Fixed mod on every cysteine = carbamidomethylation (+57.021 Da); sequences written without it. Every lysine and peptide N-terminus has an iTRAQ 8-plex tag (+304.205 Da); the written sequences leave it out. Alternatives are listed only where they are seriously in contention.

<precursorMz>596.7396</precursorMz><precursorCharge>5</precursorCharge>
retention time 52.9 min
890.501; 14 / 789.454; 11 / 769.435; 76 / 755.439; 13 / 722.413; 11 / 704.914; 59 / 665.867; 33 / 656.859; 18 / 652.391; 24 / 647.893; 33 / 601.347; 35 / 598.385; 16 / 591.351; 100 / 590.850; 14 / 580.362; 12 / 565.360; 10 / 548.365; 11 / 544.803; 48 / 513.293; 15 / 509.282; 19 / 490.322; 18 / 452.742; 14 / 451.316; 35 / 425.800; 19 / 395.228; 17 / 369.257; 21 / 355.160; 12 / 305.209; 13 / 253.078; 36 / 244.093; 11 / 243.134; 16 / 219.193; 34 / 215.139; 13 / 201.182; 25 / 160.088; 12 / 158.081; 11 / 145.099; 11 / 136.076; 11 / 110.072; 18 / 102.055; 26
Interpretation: not identified

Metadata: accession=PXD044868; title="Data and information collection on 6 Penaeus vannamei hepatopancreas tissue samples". Species sampled: Penaeus vannamei. Recorded for this sample: material: hepatopancreas; treatment: white spot syndrome virus infection; time: 12 h post infection. Proteolysis: trypsin. Mass spectrometer used: Q Exactive HF.